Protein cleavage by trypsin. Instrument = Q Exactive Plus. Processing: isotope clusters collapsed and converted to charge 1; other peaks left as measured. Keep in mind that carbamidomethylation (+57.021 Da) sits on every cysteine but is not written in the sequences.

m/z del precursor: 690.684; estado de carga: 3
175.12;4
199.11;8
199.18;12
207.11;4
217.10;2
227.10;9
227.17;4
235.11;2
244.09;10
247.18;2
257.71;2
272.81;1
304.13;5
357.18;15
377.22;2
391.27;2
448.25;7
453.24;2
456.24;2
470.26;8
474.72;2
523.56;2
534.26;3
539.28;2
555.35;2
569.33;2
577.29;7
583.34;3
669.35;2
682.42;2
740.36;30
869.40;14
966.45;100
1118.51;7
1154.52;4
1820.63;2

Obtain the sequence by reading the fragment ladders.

Converting the precursor at m/z 690.684 (3+) to neutral mass gives 2069.030 Da.

Beginning at water plus a proton (19.018), read the y ions from the C-terminus:
y1 175.12: +156.10 = R
y3 377.22: +202.10 = possibly T + T
y4 448.25: +71.03 = A
y5 577.29: +129.04 = E
y6 740.36: +163.07 = Y
y7 869.40: +129.04 = E
y8 966.45: +97.05 = P
y10 1154.52: +188.07 = a gap that may be G + M, or S + T (this step gives no order)
MH+ minus the last y ion: 915.52 = residues left unassigned

The b series goes from the N-terminus, and its starting value is a proton (1.007):
b2 227.17: +226.16 = possibly L/I + L/I
b4 470.26: +243.09 = a gap that may be D + Q, or E + N, or G + W (this step gives no order)
b5 583.34: +113.08 = L/I
b6 682.42: +99.08 = V

Given the precursor mass, the b ion at 682.42 and the y ion at 1154.52 break bonds that are 234.10 apart: a gap that may be A + Y, or F + S, or H + P (this step gives no order)

So far the sequence reads [226.16][243.09]LV[234.10][188.07]PEYEA[202.10]R, with masses in place of the unread parts. Read L as L or I.

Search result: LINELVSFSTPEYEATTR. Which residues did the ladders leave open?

226.16 Da is LI, whose residues add up to 226.168.
243.09 Da is NE, whose residues add up to 243.086.
234.10 Da is SF, whose residues add up to 234.100.
188.07 Da is ST, whose residues add up to 188.080.
202.10 Da is TT, whose residues add up to 202.095.
Peptide mass: 2069.032 Da (calculated).

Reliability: confident
Peak assignments:
175.12: y1 +R
377.22: y3 +TT
448.25: y4 +A
577.29: y5 +E
740.36: y6 +Y
869.40: y7 +E
966.45: y8 +P
534.26: y9++ +T
1154.52: y10 +S
227.17: b2 +LI
470.26: b4 +NE
583.34: b5 +L
682.42: b6 +V
474.72: y8-H2O++
453.24: b4-NH3
199.18: a2
555.35: a5
199.11: internal TP
207.11: internal SF-CO
217.10: internal SF-H2O
227.10: internal PE
235.11: internal SF
244.09: internal NE
357.18: internal INE
456.24: internal NELV